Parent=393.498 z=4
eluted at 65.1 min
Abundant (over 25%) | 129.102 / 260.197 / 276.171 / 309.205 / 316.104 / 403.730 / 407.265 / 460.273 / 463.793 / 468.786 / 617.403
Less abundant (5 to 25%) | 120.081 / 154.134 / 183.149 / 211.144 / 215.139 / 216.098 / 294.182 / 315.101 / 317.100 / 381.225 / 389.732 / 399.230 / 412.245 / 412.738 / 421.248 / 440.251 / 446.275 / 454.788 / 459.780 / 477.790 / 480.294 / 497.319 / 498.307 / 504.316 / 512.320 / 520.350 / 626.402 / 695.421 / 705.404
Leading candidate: EIRVKTNLPIFKL
Reliability: 99%
Share of listed intensity explained: 52% | Bonds covered: 7 of 12 | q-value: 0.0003 | Source protein: Sorting nexin-3 (SNX3, O60493) | Protein positions: 50-62 | Order not shown by the fragments: E1-V4, T6-N7, K12-L13
Assignments: 120.081 imm(F); 183.149 internal-LP-28; 211.144 internal-LP; 215.139 a2; 216.098 internal-TN; 260.197 y2; 276.171 internal-FK; 309.205 y5^2; 381.225 b3-18; 407.265 y3; 412.245 b7-18^2; 412.738 b7-17^2; 421.248 b7^2; 468.786 b8-18^2; 477.790 b8^2; 480.294 b4-18; 498.307 b4; 520.350 y4; 617.403 y5; 626.402 b5

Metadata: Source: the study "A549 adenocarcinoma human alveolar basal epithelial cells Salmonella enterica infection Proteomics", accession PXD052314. Organisms in this study: Escherichia coli and Homo sapiens. No protease was used to prepare these peptides. How were the spectra acquired? On Orbitrap Exploris 480, using HCD.